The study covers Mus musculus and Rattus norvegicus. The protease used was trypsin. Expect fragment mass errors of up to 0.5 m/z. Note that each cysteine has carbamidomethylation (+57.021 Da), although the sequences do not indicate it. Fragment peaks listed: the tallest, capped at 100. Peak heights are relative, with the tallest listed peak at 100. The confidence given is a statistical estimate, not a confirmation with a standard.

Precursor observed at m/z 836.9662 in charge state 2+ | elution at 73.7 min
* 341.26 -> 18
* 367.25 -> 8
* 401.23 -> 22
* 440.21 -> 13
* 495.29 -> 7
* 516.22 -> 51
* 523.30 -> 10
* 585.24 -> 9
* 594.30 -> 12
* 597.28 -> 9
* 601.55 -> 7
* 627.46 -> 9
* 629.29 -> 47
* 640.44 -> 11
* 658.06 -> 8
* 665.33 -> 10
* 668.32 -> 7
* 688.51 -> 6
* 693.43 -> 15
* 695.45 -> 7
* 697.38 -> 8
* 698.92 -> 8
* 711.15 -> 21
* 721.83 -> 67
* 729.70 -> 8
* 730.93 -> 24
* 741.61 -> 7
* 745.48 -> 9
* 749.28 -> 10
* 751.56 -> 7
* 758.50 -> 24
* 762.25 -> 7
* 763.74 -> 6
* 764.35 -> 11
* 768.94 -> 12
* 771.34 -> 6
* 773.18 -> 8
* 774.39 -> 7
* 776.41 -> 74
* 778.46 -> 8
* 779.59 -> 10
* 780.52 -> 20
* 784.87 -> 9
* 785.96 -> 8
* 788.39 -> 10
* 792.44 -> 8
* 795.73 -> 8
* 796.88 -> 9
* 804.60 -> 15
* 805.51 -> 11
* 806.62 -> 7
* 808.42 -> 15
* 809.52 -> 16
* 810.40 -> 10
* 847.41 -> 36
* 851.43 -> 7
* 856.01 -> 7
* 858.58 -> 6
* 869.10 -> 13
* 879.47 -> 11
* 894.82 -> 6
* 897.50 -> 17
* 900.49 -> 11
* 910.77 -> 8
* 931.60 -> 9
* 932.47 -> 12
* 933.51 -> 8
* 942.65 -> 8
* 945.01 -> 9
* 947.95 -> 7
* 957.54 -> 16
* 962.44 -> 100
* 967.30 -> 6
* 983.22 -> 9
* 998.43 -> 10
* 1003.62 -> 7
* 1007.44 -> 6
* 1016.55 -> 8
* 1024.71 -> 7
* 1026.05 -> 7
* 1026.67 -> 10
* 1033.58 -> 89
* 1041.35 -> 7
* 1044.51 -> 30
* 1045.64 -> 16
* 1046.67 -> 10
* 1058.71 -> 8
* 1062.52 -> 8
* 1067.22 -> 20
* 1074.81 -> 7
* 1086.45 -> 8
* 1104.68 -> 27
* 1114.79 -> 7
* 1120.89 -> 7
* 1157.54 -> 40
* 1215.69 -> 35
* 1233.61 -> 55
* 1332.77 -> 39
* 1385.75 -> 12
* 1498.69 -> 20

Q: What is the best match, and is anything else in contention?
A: IVQVT[+27.9949]AADAFLDLIR - 0.90

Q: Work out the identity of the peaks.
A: 962.44 -> y(8), 1033.58 -> y(9), 776.41 -> y(6), 721.83 -> y(13)-H2O²⁺, 1233.61 -> y(11), 516.22 -> y(4), 629.29 -> y(5), 1157.54 -> b(11), 1332.77 -> y(12), 847.41 -> y(7), 1044.51 -> b(10), 1104.68 -> y(10), 730.93 -> y(13)²⁺, 401.23 -> y(3), 780.52 -> y(14)²⁺, 1498.69 -> b(14), 341.26 -> b(3), 897.50 -> b(9), 1045.64 -> b(10) M+1, 693.43 -> b(7)-H2O, 808.42 -> b(8)-H2O, 440.21 -> b(4), 1385.75 -> b(13), 640.44 -> b(6), 879.47 -> b(9)-H2O, 1086.45 -> y(10)-H2O

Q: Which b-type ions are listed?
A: b3, b4, b6, b9, b10, b11, b13 and b14.

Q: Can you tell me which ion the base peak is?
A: m/z: 962.44 | Ion: y(8) | Description: the last 8 residues (DAFLDLIR), charge 1+

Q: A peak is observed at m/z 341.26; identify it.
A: For m/z 341.26, the assignment is b(3): the first 3 residues (IVQ), charge 1+.